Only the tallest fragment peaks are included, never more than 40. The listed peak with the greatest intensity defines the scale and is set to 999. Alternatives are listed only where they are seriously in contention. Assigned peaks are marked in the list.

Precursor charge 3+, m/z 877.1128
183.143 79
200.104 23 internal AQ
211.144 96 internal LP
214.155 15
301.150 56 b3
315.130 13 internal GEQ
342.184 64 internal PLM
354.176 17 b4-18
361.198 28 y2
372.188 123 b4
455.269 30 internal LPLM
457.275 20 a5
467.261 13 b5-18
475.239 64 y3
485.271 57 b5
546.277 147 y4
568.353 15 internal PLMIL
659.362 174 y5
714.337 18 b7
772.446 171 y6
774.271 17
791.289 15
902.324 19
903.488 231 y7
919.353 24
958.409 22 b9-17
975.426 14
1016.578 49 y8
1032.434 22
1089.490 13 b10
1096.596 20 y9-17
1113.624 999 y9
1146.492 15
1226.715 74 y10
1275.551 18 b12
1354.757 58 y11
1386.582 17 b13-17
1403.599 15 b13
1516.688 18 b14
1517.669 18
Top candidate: TAQAINDFNNGEQLPLMILANWR - firm
Mods: none
Error: +1.8 ppm
Share of listed intensity explained: 92%
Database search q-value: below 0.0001
Protein's organism: Sordaria macrospora
Precursor neutral mass: 2628.317 Da

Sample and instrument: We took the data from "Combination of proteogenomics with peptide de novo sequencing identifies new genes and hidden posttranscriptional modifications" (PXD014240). Source organism: Sordaria macrospora. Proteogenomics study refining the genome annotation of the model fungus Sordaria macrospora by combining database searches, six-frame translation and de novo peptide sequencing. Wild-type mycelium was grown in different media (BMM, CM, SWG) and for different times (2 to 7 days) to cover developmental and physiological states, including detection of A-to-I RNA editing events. Recorded for this sample: strain: R19027 (wild type); genotype: wild type; genome: PRJNA391581; material: mycelium; time: 7 days; medium: BMM liquid medium; method: trypsin digestion, pH 8. Proteolysis was carried out with trypsin.